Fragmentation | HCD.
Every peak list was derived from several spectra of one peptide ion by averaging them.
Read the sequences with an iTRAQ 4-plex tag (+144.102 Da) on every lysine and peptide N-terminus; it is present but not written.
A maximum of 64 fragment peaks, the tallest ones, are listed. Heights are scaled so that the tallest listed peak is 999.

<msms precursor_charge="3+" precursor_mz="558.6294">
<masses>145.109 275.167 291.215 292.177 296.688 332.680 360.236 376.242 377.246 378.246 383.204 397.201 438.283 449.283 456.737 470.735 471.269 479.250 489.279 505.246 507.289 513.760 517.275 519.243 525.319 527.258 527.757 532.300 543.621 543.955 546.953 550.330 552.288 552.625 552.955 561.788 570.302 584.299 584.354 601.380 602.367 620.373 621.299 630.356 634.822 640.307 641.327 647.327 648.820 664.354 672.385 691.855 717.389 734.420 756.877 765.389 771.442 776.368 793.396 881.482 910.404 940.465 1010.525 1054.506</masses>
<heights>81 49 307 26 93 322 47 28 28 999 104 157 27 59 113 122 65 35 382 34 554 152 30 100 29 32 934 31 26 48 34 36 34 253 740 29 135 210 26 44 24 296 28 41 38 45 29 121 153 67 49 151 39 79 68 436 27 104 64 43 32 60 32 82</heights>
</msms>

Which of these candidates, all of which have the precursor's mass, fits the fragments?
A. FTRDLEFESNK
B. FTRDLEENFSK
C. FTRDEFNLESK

C; FTRDEFNLESK.

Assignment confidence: 99%
Annotated peaks:
378.246,y2
527.757,b7++
552.955,precursor-NH3+++
507.289,y3
489.279,y3-H2O
332.680,b4++
291.215,y1
620.373,y4
552.625,precursor-H2O+++
584.299,b8++
397.201,b5++
648.820,b9++
691.855,y10++
470.735,b6++
647.327,b4-NH3
776.368,b5-NH3
519.243,b7-NH3++
1054.506,b7
145.109,whole tag
734.420,y5
664.354,b4
793.396,b5
940.465,b6
275.167,b3++
360.236,y2-H2O
640.307,b9-NH3++
881.482,y6
717.389,y5-NH3
1010.525,y7
532.300,b3-NH3
641.327,y9++
292.177,b1
602.367,y4-H2O